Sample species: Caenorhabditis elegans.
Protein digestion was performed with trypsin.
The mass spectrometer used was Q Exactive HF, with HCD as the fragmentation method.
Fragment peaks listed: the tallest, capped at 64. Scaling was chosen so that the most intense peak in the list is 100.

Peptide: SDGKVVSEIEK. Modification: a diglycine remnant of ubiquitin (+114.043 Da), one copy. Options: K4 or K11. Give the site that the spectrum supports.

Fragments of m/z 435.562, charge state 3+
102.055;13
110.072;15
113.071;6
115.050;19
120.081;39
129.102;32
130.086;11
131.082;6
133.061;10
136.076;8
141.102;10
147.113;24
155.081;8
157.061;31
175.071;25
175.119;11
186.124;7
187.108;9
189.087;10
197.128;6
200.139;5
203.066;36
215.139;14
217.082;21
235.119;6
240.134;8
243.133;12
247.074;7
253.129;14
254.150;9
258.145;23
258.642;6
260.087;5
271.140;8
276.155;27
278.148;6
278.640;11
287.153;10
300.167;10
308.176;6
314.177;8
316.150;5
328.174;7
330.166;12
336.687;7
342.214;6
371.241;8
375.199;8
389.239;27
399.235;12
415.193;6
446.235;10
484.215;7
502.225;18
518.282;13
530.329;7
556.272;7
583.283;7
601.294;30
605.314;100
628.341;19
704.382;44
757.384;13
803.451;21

For b5 at 601.294, y5 at 605.314 and y6 at 704.382, K4 gives a match and placement on K11 gives none. The modification is placed on K4, which gives SDGK(gg)VVSEIEK.

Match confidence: confident
Peak labels: 147.11 is y1, 276.16 is y2, 389.24 is y3, 518.28 is y4, 605.31 is y5, 704.38 is y6, 803.45 is y7, 203.07 is b2, 260.09 is b3, 502.23 is b4, 601.29 is b5, 129.10 is y1-H2O, 130.09 is y1-NH3, 258.15 is y2-H2O, 484.22 is b4-H2O, 583.28 is b5-H2O, 175.07 is a2, 187.11 is VS internal, 189.09 is SE-CO internal, 215.14 is EI-CO internal, 217.08 is SE internal, 243.13 is EI internal, 300.17 is GK(gg) internal, 316.15 is VSE internal, 330.17 is SEI internal, 342.21 is K(gg)V internal, 399.24 is GK(gg)V internal, 415.19 is DGK(gg) internal, 102.06 is imm E